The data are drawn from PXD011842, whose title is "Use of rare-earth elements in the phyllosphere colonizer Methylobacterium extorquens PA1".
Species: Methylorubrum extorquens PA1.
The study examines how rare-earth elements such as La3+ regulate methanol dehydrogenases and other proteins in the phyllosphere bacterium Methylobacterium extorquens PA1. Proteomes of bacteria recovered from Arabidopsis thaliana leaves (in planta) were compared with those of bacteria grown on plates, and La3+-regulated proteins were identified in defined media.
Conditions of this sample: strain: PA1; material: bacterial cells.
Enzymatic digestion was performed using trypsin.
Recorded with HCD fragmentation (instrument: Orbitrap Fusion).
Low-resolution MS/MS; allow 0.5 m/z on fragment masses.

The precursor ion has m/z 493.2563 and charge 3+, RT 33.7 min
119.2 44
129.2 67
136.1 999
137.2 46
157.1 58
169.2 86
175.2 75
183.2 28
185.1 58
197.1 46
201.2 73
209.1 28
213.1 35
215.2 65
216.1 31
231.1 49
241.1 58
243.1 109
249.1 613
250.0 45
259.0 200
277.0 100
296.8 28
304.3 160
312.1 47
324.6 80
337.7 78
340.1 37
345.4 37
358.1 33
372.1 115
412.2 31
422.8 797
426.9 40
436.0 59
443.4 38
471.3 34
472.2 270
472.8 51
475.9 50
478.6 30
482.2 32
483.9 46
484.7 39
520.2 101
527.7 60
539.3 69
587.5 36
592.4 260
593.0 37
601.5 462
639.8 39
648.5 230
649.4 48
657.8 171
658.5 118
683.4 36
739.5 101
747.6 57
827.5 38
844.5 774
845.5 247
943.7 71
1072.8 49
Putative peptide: YLEEVPVKSEER - 0.99
Modifications: none
Chemical formula: C65H104N16O23
Share of listed intensity explained: 68%
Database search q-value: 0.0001
From protein: Sulfate adenylyltransferase subunit 1 (cysN, A9W4X1)
Residues: 227-238
Species: Methylorubrum extorquens
What each peak is: 175.2: y1 | 304.3: y2 | 520.2: y4 | 648.5: y5 | 747.6: y6 | 844.5: y7 | 422.8: y7++ | 943.7: y8 | 472.2: y8++ | 1072.8: y9 | 601.5: y10++ | 657.8: y11++ | 277.0: b2 | 592.4: y10-H2O++ | 249.1: a2 | 136.1: imm Y | 649.4: y5 isotope | 845.5: y7 isotope